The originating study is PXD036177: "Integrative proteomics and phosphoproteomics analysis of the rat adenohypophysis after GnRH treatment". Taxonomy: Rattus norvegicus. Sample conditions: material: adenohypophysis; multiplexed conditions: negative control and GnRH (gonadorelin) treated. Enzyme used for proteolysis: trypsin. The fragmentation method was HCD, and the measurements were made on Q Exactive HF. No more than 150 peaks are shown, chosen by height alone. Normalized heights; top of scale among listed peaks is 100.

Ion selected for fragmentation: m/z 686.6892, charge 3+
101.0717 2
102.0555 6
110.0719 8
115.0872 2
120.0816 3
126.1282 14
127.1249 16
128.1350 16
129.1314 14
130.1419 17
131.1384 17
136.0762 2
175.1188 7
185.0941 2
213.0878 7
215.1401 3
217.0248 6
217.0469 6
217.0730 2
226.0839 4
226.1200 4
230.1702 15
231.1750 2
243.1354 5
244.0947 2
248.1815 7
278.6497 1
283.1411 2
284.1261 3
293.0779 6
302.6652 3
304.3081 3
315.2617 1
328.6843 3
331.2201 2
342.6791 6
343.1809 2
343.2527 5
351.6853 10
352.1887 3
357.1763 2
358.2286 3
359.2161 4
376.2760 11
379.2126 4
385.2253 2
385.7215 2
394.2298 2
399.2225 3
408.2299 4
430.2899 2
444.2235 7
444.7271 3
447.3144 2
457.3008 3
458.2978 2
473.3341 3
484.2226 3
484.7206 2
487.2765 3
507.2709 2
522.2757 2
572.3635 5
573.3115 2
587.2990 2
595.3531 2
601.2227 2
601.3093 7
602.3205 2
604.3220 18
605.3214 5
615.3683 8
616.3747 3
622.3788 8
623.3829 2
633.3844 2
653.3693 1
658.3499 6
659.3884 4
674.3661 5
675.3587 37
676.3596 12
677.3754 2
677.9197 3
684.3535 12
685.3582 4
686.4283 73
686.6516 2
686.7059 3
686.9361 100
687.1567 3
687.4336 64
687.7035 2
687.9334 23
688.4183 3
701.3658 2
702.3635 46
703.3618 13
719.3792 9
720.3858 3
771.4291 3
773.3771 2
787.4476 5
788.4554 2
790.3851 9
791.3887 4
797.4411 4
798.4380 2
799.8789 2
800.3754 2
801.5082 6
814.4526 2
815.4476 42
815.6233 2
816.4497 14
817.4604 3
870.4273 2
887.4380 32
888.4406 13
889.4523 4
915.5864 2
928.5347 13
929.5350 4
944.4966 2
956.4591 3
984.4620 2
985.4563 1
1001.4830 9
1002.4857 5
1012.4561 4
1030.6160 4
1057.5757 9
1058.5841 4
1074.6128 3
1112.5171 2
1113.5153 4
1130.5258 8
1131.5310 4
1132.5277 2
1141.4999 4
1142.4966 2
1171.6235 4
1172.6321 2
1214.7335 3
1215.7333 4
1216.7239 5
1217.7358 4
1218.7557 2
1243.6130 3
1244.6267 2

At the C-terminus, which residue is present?
Arginine (R).

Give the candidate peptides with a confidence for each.
(+229.16)-QENTIIENPDAPQGFR [99%]

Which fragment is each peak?
702.36,b4
815.45,b5
675.36,y6
887.44,y8
604.32,y5
130.14,tag reporter
131.14,tag reporter
128.14,tag reporter
127.12,tag reporter
230.17,intact tag
126.13,tag reporter
129.13,tag reporter
816.45,b5+i
888.44,y8+i
703.36,b4+i
928.53,b6
684.35,b4-H2O
676.36,y6+i
1001.48,y9
1057.58,b7
790.39,y7
1130.53,y10
444.22,y8(2+)
601.31,b3
213.09,internal PD
175.12,y1
102.06,immonium E
605.32,y5+i
674.37,a4
1002.49,y9+i
243.14,internal IE
929.54,b6+i
226.12,internal PQ
685.36,b4-H2O+i
226.08,internal EN-H2O
797.44,b5-H2O
1131.53,y10+i
791.39,y7+i
379.21,y3
1171.62,b8
1058.58,b7+i
1243.61,y11
487.28,b2
817.46,b5+2i
120.08,immonium F
444.73,y8(2+)+i
302.67,y5(2+)
284.13,internal PDA
215.14,internal TI
358.23,b1
244.09,internal EN
1172.63,b8+i
357.18,internal IEN
1244.63,y11+i
984.46,y9-NH3
101.07,immonium Q
507.27,y4
283.14,internal PQG
185.09,internal PD-CO
798.44,b5-H2O+i
1112.52,y10-H2O
1132.53,y10+2i
587.30,y5-NH3
231.18,intact tag+i

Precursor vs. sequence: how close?
A theoretical m/z of 686.6866 puts the error at +3.7 ppm.